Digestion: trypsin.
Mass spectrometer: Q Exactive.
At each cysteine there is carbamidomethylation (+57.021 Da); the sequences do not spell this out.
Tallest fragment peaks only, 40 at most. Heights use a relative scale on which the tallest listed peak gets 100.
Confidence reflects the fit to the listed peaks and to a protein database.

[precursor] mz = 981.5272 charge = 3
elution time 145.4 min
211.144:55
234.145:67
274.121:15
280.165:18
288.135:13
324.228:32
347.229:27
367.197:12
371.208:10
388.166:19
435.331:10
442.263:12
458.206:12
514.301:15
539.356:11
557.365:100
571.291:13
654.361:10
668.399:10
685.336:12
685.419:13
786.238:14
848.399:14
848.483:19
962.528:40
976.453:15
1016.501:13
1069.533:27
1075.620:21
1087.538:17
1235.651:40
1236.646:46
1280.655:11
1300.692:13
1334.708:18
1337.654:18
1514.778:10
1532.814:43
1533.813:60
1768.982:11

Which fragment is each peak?
m/z 234.145: y2 +SK
m/z 347.229: y3 +I
m/z 557.365: y5 +PL
m/z 685.419: y6 +Q
m/z 848.483: y7 +Y
m/z 962.528: y8 +N
m/z 1075.620: y9 +I
m/z 1235.651: y10 +C
m/z 1334.708: y11 +V
m/z 1532.814: y13 +PT
m/z 514.301: b4
m/z 1016.501: b9
m/z 1087.538: b10 +A
m/z 539.356: y5-H2O
m/z 668.399: y6-NH3
m/z 1069.533: b10-H2O
m/z 1280.655: b12-NH3
m/z 211.144: internal PL
m/z 274.121: internal CI
m/z 288.135: internal TW
m/z 324.228: internal PLL
m/z 371.208: internal WLA
m/z 388.166: internal CIN
m/z 458.206: internal PTVC
m/z 571.291: internal PTVCI
m/z 685.336: internal PTVCIN
m/z 1236.646: y10 M+1
m/z 1533.813: y13 M+1

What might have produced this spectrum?
ITWLAETNSAPLLPTVCINYQPLISK (confidence 99%)

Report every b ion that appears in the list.
b4, b9 and b10.

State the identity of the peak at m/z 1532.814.
You are looking at y13 at m/z 1532.814, which corresponds to the last 13 residues (PTVCINYQPLISK), charge 1+.

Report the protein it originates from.
Bifunctional glutamate/proline--tRNA ligase (EPRS1, A0A671YUF6), residues 612 to 637.